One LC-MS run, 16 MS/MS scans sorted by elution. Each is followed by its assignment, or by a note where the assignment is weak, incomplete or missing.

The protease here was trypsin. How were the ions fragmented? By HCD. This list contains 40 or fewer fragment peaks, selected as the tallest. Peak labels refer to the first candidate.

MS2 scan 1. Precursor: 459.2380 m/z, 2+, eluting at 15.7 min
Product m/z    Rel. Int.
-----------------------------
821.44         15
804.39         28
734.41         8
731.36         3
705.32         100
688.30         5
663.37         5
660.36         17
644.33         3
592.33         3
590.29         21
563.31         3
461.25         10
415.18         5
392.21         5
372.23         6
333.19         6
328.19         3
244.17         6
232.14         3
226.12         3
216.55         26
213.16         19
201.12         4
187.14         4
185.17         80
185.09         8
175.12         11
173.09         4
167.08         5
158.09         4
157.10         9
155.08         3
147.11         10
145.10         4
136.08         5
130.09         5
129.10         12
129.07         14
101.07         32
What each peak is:
101.07  imm(Q)
158.09  y1-NH3
175.12  y1
185.17  a2
213.16  b2
232.14  y2
328.19  b3
333.19  y3
461.25  y4
590.29  y5
705.32  y6
804.39  y7
Ranked matches: {"IVDEQTGR": 0.99}
PTMs: none; Calculated mass: 916.4614 Da

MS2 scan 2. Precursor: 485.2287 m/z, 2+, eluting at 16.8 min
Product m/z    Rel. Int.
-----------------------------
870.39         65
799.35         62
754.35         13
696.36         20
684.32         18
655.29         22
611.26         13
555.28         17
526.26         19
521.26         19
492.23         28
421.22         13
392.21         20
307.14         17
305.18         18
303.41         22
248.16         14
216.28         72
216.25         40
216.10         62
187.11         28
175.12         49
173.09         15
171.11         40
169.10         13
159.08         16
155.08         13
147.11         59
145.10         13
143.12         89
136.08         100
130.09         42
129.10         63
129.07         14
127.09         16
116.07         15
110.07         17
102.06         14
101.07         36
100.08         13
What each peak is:
102.06  imm(E)
129.10  y1-H2O
130.09  y1-NH3
136.08  imm(Y)
143.12  a2
147.11  y1
159.08  GT internal
171.11  b2
248.16  y2
305.18  y3
392.21  y4
555.28  y5
684.32  y6
799.35  y7
870.39  y8
Ranked matches: {"VADEYSGTK": 0.90}
PTMs: none; Calculated mass: 968.4451 Da

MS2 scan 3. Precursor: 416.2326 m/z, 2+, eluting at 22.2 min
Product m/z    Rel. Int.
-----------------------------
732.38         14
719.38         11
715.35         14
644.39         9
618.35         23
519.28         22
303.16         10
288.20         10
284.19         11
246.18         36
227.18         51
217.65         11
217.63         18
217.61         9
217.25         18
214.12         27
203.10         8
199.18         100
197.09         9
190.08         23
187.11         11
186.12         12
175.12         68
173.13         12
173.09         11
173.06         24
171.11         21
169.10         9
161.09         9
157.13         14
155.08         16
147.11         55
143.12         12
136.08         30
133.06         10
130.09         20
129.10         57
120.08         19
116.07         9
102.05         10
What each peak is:
129.10  y1-H2O
130.09  y1-NH3
147.11  y1
186.12  a2
197.09  b2-NH3
214.12  b2
246.18  y2
519.28  y5
618.35  y6
Ranked matches: {"VNVGDTVK": 0.99}
PTMs: none; Calculated mass: 830.4498 Da

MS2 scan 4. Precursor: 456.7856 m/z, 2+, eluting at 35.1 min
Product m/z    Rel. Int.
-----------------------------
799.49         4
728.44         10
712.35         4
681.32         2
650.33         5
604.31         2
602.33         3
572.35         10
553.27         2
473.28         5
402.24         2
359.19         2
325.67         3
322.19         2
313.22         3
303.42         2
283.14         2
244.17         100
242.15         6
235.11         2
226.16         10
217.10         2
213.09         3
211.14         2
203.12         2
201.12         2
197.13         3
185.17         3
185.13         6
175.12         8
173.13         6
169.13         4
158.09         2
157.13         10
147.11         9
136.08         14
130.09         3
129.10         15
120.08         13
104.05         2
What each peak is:
157.13  a2
158.09  y1-NH3
175.12  y1
185.13  b2
242.15  b3
402.24  y3
473.28  y4
572.35  y5
728.44  y7
799.49  y8
Ranked matches: {"LAGVVAVQR": 0.50, "IAGVVAVQR": 0.50}
The I/L forms fit the peaks equally well.

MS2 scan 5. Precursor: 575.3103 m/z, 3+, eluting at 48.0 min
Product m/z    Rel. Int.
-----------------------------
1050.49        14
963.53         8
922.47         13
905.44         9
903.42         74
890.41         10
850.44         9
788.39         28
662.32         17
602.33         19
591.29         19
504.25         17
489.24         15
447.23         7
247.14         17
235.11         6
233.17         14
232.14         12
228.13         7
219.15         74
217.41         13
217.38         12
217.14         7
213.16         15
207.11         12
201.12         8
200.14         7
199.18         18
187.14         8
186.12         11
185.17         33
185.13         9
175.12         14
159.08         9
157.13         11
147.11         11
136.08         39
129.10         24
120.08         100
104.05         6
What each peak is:
120.08  imm(F)
136.08  imm(Y)
157.13  LA-CO internal
159.08  AS internal
175.12  y1
185.13  LA internal
185.17  a2
186.12  GK internal
207.11  FS-CO internal
213.16  b2
232.14  y2
235.11  FS internal
447.23  y5
489.24  y11-H2O++
504.25  y6
591.29  y7
602.33  b12-NH3++
662.32  y8
963.53  b9
Ranked matches: {"VLAGKPYFSVASGGGTGR": 0.90}
PTMs: none; Calculated mass: 1722.9053 Da

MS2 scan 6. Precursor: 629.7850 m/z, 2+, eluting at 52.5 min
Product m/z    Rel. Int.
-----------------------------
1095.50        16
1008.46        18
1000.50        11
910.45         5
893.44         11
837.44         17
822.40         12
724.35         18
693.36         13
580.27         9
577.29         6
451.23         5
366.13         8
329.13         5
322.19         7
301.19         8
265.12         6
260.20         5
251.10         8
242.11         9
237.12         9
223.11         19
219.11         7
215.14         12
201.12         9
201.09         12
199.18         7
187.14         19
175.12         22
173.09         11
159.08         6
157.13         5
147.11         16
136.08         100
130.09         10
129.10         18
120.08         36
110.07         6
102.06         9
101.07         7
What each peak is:
102.06  imm(E)
120.08  imm(F)
136.08  imm(Y)
173.09  AE-CO internal
175.12  y1
201.09  AE internal
223.11  a2
251.10  b2
322.19  y2
366.13  b3
451.23  y3
580.27  y4
693.36  y5
822.40  y6
893.44  y7
1008.46  y8
1095.50  y9
Ranked matches: {"YSDAELEEFR": 0.99}
PTMs: none; Calculated mass: 1257.5513 Da
Another precursor seems to contribute: ASTYLFEATEK [z=2] - y1 147.11, b2 159.08, y5 577.29, y6 724.35, y7 837.44, y8 1000.50

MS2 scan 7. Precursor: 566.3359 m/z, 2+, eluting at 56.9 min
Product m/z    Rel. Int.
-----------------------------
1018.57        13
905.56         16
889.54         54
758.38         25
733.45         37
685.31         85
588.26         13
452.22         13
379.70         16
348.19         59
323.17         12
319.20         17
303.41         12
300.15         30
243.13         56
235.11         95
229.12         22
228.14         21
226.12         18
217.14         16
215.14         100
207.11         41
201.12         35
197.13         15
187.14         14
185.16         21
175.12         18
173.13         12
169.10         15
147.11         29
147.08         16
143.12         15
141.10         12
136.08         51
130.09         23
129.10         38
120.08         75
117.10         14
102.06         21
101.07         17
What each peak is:
102.06  imm(E)
129.10  y1-H2O
130.09  y1-NH3
147.11  y1
215.14  a2
243.13  b2
300.15  b3
319.20  y3
733.45  y7
889.54  y9
1018.57  y10
Ranked matches: {"LEGVSLTIATK": 0.99}
PTMs: none; Calculated mass: 1130.6547 Da

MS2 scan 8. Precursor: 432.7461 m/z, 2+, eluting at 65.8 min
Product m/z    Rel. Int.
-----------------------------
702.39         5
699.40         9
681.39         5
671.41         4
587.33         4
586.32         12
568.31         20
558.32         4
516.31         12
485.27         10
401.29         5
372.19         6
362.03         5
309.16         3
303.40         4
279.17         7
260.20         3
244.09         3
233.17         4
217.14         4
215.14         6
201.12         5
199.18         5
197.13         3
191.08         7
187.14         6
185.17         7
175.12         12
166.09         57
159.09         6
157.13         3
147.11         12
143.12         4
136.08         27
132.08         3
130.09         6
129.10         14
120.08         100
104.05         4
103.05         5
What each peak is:
120.08  imm(F)
166.09  y1
279.17  y2
558.32  a5
568.31  b5-H2O
586.32  b5
671.41  a6
681.39  b6-H2O
699.40  b6
Ranked matches: {"AKEKEIF": 0.60}

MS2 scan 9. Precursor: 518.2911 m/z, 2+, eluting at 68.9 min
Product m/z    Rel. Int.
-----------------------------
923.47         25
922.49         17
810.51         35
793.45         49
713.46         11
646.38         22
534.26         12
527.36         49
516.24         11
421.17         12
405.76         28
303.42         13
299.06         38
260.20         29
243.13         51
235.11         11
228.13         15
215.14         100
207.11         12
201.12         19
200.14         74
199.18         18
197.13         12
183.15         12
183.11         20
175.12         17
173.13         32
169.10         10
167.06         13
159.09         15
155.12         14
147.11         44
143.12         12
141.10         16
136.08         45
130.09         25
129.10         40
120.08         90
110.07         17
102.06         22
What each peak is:
102.06  imm(E)
120.08  imm(F)
129.10  y1-H2O
130.09  y1-NH3
147.11  y1
215.14  a2
243.13  b2
260.20  y2
421.17  FSDA internal
646.38  y6
793.45  y7
922.49  y8
Ranked matches: {"LEFSDALLK": 0.99}
PTMs: none; Calculated mass: 1034.5648 Da

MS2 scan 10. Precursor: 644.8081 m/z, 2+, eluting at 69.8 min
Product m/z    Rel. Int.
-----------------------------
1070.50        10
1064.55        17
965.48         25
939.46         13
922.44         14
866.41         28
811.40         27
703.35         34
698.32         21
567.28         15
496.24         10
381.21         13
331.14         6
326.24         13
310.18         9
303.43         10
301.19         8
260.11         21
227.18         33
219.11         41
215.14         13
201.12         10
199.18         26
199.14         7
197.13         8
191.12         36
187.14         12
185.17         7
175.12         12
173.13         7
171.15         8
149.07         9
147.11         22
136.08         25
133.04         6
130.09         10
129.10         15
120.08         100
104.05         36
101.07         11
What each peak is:
101.07  imm(Q)
104.05  imm(M)
120.08  imm(F)
129.10  y1-H2O
130.09  y1-NH3
136.08  imm(Y)
147.11  y1
191.12  a2
219.11  b2
260.11  MQ internal
310.18  y2
331.14  AMQ internal
381.21  y3
496.24  y4
567.28  y5
698.32  y6
811.40  y7
922.44  y8-NH3
939.46  y8
1070.50  y9
Ranked matches: {"FAMQLMADAYK": 0.99}
PTMs: none; Calculated mass: 1287.5992 Da

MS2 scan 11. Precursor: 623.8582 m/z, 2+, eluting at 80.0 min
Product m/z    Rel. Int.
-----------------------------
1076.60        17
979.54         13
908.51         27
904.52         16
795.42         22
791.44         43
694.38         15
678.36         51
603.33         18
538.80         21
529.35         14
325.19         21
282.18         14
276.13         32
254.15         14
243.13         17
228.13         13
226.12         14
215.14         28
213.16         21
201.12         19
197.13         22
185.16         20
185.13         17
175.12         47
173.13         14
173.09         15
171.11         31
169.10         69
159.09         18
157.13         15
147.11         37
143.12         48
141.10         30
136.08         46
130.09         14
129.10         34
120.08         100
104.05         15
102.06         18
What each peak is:
102.06  imm(E)
120.08  imm(F)
129.10  y1-H2O
130.09  y1-NH3
143.12  a2
147.11  y1
171.11  b2
282.18  LPA internal
538.80  y10++
694.38  y6
795.42  y7
908.51  y8
979.54  y9
1076.60  y10
Ranked matches: {"GLPALTASEFLK": 0.99}
PTMs: none; Calculated mass: 1245.6969 Da

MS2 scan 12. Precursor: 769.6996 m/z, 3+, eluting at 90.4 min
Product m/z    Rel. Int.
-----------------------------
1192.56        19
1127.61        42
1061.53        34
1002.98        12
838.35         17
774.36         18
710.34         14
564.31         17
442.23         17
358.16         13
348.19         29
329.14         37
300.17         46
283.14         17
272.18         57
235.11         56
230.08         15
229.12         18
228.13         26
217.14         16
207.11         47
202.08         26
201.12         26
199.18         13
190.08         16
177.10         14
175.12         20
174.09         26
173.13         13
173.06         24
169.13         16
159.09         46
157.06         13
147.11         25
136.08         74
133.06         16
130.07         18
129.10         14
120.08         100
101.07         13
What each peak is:
120.08  imm(F)
174.09  a2
175.12  y1
202.08  b2
710.34  y13++
774.36  y8-CH4SO
838.35  y8
1002.98  y18++
Ranked matches: {"NSTDLEDIFIAHIAGM[Oxidation]DAMAR": 0.55, "NSTDLEDIFIAHIAGMDAM[Oxidation]AR": 0.35}
These differ only in where the modification sits.

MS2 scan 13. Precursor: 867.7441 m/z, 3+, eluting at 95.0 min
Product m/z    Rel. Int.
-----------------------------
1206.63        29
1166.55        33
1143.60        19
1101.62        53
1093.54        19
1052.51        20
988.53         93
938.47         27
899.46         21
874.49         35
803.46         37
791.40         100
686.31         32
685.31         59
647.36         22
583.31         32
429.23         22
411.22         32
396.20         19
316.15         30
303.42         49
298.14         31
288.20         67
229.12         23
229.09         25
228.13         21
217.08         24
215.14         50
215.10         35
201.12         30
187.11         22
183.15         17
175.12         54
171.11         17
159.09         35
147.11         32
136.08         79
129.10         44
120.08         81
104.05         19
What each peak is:
104.05  imm(M)
120.08  imm(F)
136.08  imm(Y)
175.12  y1
288.20  y2
298.14  SLD-H2O internal
316.15  SLD internal
396.20  y6++
583.31  PIGSLD internal
791.40  y6
938.47  y7
1052.51  y8
1166.55  y9
Ranked matches: {"YADC[Carbamidomethyl]MPIGSLDVINNFPYQDIR": 0.90}
PTMs: carbamidomethylation on C4; Calculated mass: 2600.2039 Da

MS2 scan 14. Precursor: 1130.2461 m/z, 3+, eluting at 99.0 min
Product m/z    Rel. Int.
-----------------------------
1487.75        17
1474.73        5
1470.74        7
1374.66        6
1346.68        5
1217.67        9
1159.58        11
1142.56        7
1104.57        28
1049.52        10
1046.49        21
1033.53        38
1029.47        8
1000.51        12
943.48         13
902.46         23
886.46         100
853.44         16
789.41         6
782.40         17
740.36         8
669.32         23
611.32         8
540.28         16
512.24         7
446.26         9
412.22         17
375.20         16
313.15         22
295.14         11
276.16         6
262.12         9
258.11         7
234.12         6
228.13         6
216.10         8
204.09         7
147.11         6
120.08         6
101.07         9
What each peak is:
101.07  imm(Q)
120.08  imm(F)
147.11  y1
216.10  AGS internal
234.12  a2
262.12  b2
276.16  y2
295.14  PSQ-H2O internal
313.15  PSQ internal
375.20  b3
412.22  PSQV internal
446.26  y4
540.28  PSQVQ internal
669.32  PSQVQE internal
789.41  y8
1029.47  b10-NH3
1046.49  b10
1142.56  b11-NH3
1159.58  b11
1374.66  b13
1470.74  b14-NH3
1487.75  b14
Ranked matches: {"NFLAGSQDNVISQIPSQVQELAFLGSAQAVEK": 0.90}
PTMs: none; Calculated mass: 3387.7310 Da

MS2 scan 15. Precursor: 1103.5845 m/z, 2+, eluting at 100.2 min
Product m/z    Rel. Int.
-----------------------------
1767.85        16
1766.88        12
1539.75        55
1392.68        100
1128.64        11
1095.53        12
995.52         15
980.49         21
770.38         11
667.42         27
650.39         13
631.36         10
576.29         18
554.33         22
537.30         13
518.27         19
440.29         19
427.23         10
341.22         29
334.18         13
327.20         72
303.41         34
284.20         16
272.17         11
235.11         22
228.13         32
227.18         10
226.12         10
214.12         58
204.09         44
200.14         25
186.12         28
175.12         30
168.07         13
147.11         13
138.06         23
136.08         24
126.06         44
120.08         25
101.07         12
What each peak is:
120.08  imm(F)
175.12  y1
186.12  a2
200.14  LN-CO internal
214.12  b2
227.18  IL internal
228.13  LN internal
327.20  b3
341.22  ILN internal
440.29  b4
537.30  b5-NH3
554.33  b5
650.39  b6-NH3
667.42  b6
770.38  y14++
980.49  y9
1392.68  y13
1539.75  y14
1766.88  y16
Ranked matches: {"NVILNIFPSLDTSVC[Carbamidomethyl]ATSVR": 0.90}
PTMs: carbamidomethylation on C15; Calculated mass: 2205.1464 Da

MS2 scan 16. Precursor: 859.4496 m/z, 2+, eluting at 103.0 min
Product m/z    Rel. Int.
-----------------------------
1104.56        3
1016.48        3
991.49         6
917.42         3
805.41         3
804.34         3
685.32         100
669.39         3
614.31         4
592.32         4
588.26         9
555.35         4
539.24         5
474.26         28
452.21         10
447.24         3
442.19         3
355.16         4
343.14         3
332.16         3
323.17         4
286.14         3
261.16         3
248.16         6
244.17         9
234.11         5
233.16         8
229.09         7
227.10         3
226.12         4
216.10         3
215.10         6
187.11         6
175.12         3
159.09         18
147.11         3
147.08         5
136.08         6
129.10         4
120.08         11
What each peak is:
129.10  y1-H2O
147.11  y1
159.09  imm(W)
187.11  a2
215.10  b2
248.16  y2
286.14  b3
474.26  y4
614.31  b6
805.41  y7
991.49  y8
1104.56  y9
Ranked matches: {"DVATNLLWSMIPETK": 0.99}
PTMs: none; Calculated mass: 1716.8757 Da